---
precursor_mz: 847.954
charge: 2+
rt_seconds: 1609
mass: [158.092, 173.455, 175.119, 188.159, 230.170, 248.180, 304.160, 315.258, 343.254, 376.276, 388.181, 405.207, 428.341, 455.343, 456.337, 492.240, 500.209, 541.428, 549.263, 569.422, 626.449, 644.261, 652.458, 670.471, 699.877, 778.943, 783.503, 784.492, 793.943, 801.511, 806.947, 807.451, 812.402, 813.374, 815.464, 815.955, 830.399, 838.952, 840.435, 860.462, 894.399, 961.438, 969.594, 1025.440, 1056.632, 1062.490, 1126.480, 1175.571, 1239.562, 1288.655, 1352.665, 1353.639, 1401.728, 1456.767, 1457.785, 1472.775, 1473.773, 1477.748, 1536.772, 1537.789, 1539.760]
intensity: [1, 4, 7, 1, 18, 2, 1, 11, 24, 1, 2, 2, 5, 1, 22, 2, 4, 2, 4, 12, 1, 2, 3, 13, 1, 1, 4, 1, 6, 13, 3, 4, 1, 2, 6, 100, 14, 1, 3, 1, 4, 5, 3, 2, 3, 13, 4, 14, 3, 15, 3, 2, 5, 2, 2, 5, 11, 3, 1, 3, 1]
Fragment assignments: 175.12 (y1), 304.16 (y2), 405.21 (y3), 492.24 (y4), 894.40 (y8), 1025.44 (y9), 1126.48 (y10), 1239.56 (y11), 1352.67 (y12), 343.25 (b1), 456.34 (b2), 569.42 (b3), 670.47 (b4), 801.51 (b5), 969.59 (b7), 1056.63 (b8), 158.09 (y1-NH3), 388.18 (y3-NH3), 830.40 (y8-CH4SO), 961.44 (y9-CH4SO), 1062.49 (y10-CH4SO), 1175.57 (y11-CH4SO), 1288.66 (y12-CH4SO), 652.46 (b4-H2O), 783.50 (b5-H2O), 315.26 (a1), 428.34 (a2), 541.43 (a3), 815.96 (parent-CH4SO(2+)), 838.95 (parent-H2O(2+)), 230.17 (whole tag)
Leading candidate: (+229.16)-LIITMPASM(+15.99)STER (0.99)
Matched intensity: 80%; Cleavages seen: 11 of 12; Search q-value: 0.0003

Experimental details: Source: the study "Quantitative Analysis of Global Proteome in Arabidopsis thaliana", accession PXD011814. Organism: Arabidopsis thaliana. Sample conditions: material: seedling. The sample was digested using trypsin. Note that the data were acquired on Q Exactive with HCD fragmentation.